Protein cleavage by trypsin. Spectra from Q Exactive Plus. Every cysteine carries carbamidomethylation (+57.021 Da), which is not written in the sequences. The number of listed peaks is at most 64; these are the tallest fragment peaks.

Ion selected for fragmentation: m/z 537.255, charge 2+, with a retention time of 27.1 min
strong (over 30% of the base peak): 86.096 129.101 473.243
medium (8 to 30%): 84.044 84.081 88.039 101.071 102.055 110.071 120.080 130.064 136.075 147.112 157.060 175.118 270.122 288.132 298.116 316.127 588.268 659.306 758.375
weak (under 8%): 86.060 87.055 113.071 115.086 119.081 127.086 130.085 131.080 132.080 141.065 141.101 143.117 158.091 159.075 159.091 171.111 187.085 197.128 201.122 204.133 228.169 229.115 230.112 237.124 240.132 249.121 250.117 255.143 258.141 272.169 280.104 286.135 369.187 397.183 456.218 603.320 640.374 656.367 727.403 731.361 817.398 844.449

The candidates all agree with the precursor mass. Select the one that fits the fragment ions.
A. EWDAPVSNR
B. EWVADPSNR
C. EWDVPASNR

B, peptide EWVADPSNR.

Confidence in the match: very high
Peak annotations: 84.044 -> E-18 immonium, 87.055 -> N immonium, 88.039 -> D immonium, 102.055 -> a1, 158.091 -> y1-17, 159.091 -> W immonium, 175.118 -> y1, 237.124 -> y4^2+, 286.135 -> int VAD, 288.132 -> a2, 298.116 -> b2-18, 316.127 -> b2, 397.183 -> b3-18, 456.218 -> y4-17, 473.243 -> y4, 588.268 -> y5, 659.306 -> y6, 758.375 -> y7